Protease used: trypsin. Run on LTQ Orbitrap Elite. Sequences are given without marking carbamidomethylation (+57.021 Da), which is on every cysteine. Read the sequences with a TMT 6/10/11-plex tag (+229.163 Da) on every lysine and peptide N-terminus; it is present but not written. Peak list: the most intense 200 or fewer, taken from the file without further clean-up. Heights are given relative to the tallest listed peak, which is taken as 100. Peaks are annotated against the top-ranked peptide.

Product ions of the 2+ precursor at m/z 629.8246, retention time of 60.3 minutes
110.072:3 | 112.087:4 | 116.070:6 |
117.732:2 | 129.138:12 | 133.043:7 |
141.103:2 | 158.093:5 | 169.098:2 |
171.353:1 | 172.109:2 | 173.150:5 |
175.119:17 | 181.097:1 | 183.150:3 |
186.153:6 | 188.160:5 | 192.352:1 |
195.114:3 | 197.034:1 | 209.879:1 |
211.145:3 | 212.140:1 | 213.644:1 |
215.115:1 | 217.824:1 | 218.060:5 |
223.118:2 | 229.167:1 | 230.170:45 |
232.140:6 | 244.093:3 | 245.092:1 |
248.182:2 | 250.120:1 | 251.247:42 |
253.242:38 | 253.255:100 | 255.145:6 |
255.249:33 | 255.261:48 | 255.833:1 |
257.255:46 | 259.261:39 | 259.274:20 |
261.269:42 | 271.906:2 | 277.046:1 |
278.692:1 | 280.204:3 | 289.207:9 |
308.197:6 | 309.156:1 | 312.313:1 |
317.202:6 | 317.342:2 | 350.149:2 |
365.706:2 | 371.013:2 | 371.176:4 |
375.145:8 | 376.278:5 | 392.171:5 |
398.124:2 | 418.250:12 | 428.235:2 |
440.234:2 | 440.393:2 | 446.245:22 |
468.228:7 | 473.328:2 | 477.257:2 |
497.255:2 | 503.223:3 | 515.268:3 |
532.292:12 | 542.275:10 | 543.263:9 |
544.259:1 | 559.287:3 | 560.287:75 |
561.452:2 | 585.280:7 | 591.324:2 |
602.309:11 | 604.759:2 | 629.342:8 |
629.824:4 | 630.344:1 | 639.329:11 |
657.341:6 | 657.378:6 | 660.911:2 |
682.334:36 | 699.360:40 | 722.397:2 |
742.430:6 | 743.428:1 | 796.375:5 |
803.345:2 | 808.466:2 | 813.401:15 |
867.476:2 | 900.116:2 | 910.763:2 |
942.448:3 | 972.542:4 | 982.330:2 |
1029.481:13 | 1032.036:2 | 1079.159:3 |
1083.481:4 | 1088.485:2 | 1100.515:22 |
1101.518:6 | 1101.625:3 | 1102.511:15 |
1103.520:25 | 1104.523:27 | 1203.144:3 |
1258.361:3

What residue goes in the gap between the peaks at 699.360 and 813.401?
Subtraction gives 114.041, which matches the residue mass of asparagine (N) (114.043).

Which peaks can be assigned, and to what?
112.087 (Imm-R-NH3) | 129.138 (tag reporter) | 133.043 (Imm-C(cam)) | 158.093 (y1-NH3) | 175.119 (y1) | 215.115 (y2-NH3) | 230.170 (tag ion) | 232.140 (y2) | 289.207 (a1) | 308.197 (internal PPL) | 309.156 (internal NPP) | 317.202 (b1) | 371.176 (internal PLC) | 375.145 (y3-NH3) | 392.171 (y3) | 418.250 (a2) | 428.235 (b2-H2O) | 446.245 (b2) | 468.228 (internal PPLC) | 532.292 (a3) | 542.275 (b3-H2O) | 543.263 (b3-NH3) | 560.287 (b3) | 585.280 (y5-NH3) | 602.309 (y5) | 629.342 (a4) | 629.824 (prec^2+) | 630.344 (a4 isotope) | 639.329 (b4-H2O) | 657.341 (b4) | 682.334 (y6-NH3) | 699.360 (y6) | 796.375 (y7-NH3) | 813.401 (y7) | 867.476 (b6) | 942.448 (y8)

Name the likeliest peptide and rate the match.
SENPPLCGR
Chance of being right: 99%